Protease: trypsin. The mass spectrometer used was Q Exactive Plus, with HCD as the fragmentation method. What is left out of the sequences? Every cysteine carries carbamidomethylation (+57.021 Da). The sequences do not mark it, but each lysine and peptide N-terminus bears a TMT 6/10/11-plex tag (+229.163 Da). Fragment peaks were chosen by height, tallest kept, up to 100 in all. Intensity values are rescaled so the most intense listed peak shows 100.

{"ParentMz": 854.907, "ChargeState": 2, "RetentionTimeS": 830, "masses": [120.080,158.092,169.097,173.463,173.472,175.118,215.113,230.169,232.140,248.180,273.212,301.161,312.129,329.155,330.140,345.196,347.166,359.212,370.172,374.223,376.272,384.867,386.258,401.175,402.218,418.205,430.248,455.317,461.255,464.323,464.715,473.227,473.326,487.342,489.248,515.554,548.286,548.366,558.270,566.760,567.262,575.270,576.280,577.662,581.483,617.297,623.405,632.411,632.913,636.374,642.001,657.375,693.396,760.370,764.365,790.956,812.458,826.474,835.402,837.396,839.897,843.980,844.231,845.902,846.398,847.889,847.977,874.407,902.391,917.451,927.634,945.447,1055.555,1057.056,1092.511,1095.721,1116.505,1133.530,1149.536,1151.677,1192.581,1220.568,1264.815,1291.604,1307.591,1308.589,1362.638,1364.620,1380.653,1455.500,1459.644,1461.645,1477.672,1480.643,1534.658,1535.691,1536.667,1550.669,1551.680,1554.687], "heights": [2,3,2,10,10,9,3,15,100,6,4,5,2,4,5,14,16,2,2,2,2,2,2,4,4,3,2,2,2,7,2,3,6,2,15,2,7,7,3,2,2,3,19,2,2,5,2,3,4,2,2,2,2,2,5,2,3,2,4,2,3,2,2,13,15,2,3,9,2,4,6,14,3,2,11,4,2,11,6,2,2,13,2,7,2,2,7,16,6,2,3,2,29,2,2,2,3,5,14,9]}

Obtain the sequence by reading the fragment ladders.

Neutral precursor mass: 1707.799 Da, from m/z 854.907 at charge 2+.

The y series is read from the C-terminus and starts from water plus a proton (19.018):
y1 175.118: +156.100 = R
y2 232.140: +57.022 = G
y3 347.166: +115.026 = perhaps D
y4 418.205: +71.039 = A
y 617.297: +199.092 = a gap, perhaps A + Q
y 764.365: +147.068 = F
y 835.402: +71.037 = A
y 1133.530: +298.128 = an open gap
y 1307.591: +174.061 = perhaps S + S
y 1364.620: +57.029 = G
Delta mass, final y ion to intact peptide (MH+): 344.19 = D with the terminal +229.16

Reading from the N-terminal end, the b series starts at a proton (1.007):
b1 345.196: +344.189 = D with the terminal +229.16
b2 402.218: +57.022 = G
b3 489.248: +87.030 = S
b4 576.280: +87.032 = S
b6 760.370: +184.090 = a gap, perhaps P + S
b7 874.407: +114.037 = N
b8 945.447: +71.040 = A
b9 1092.511: +147.064 = F
b10 1149.536: +57.025 = G
b11 1220.568: +71.032 = A
b12 1291.604: +71.036 = A
b13 1362.638: +71.034 = A
b14 1477.672: +115.034 = perhaps D
Between the last b ion and the whole peptide (MH+ - H2O): 213.12 = a gap, perhaps G + R, or N + V

Result: DGSS<gap 184.090>NAFGAAA<gap 115.034>GR, incomplete where a mass is shown.

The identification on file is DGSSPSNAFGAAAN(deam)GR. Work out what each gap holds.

- PS: calculated 184.085, observed 184.090
- N(deam): calculated 115.027, observed 115.034
Total: 1707.802 Da calculated, 1707.799 Da from the precursor.

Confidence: 99%
Annotation: y1 +R 175.118, y2 +G 232.140, y3 +N(deam) 347.166, y4 +A 418.205, y7 +GAA 617.297, y8 +F 764.365, y9 +A 835.402, y12 +PSN 1133.530, y12^2+ 567.262, y14 +SS 1307.591, y15 +G 1364.620, b1 +D 345.196, b2 +G 402.218, b3 +S 489.248, b4 +S 576.280, b6 +PS 760.370, b7 +N 874.407, b8 +A 945.447, b9 +F 1092.511, b10 +G 1149.536, b11 +A 1220.568, b12 +A 1291.604, b13 +A 1362.638, b14 +N(deam) 1477.672, y1-NH3 158.092, y2-NH3 215.113, y3-H2O 329.155, y3-NH3 330.140, y4-NH3 401.175, y12-NH3 1116.505, b4-H2O 558.270, a2 374.223, a3 461.255, a4 548.286, a8 917.451, a11 1192.581, parent-H2O^2+ 845.902, parent-NH3^2+ 846.398, int(PSNA) 370.172, Imm-F 120.080, tag ion 230.169, y14 13C 1308.589